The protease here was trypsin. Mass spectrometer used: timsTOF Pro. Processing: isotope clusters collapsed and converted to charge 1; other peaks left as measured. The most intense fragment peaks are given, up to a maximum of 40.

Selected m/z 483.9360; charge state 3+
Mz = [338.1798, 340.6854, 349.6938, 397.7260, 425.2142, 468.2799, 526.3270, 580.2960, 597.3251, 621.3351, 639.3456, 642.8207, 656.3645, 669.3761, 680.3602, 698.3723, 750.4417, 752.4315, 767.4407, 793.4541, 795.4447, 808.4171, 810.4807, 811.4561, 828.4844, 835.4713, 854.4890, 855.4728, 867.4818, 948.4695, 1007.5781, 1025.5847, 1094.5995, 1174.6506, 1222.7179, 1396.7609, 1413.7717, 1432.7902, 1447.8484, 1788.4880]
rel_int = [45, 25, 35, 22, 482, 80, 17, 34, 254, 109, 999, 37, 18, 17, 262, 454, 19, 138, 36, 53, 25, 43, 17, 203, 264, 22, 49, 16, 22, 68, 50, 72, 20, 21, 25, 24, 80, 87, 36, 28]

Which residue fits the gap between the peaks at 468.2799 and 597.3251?
Observed difference: 129.0452. Matching residue: glutamate (E). Residue mass: 129.0426.

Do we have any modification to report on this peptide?
Yes, the following: hydroxyisobutyrylation on K8.

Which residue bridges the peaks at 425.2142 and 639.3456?
The gap equals 214.1314 and corresponds to lysine (K) with hydroxyisobutyrylation, which has a residue mass of 214.1317.

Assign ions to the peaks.
y2+ at 338.1798, y3+ at 425.2142, y4+ at 639.3456, y5+ at 752.4315, b4+ at 468.2799, b5+ at 597.3251, b6+ at 698.3723, b6++ at 349.6938, b7+ at 811.4561, b8+ at 1025.5847, y4-H2O+ at 621.3351, y6-H2O+ at 835.4713, y9-H2O+ at 1174.6506, b5-NH3+ at 580.2960, b6-H2O+ at 680.3602, b6-H2O++ at 340.6854, b7-H2O+ at 793.4541, b8-H2O+ at 1007.5781, b9-H2O+ at 1094.5995

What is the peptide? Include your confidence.
KEPLETLK[hydroxyisobutyryl]SYR, probability 90%

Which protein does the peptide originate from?
Mitochondrial amidoxime-reducing component 1 (Mtarc1, Q9CW42), residues 291 to 301 (not unique: other genes encoding it, 1).